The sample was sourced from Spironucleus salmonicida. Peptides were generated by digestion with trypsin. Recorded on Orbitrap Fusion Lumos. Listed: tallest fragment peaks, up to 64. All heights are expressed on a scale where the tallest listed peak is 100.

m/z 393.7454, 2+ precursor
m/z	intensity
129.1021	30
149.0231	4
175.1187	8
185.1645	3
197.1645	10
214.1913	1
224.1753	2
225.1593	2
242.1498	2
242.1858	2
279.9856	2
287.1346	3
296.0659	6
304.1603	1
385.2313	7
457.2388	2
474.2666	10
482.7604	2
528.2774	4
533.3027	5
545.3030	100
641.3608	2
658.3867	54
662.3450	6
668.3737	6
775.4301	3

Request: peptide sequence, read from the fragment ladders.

A neutral mass of 785.476 Da follows from the precursor at m/z 393.7454 with charge 2+.

The y series is read from the C-terminus and starts from water plus a proton (19.018):
y1 175.1187: +156.1009 = R
y2 304.1603: +129.0416 = E
y4 474.2666: +170.1063 = a gap, perhaps A + V, or G + L/I
y5 545.3030: +71.0364 = A
y6 658.3867: +113.0837 = L/I
Gap between the last y ion and the whole peptide (MH+): 128.10 = K

Partial sequence: KLA<gap 170.1063>ER. L is written for L/I.

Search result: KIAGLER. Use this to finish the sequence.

GL accounts for the 170.1063 gap (calc. 170.106).
Whole peptide: calculated 785.476 Da, measured 785.476.

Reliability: very strong, 99%
Peak assignments: y1 +R at 175.12; y2 +E at 304.16; y4 +GL at 474.27; y5 +A at 545.30; y6 +I at 658.39; b2 +KI at 242.19; y2-NH3 at 287.13; y4-NH3 at 457.24; y5-NH3 at 528.28; y6-NH3 at 641.36; b2-H2O at 224.18; b2-NH3 at 225.16; a2 at 214.19; precursor-NH3²⁺ at 385.23; int. IAG at 242.15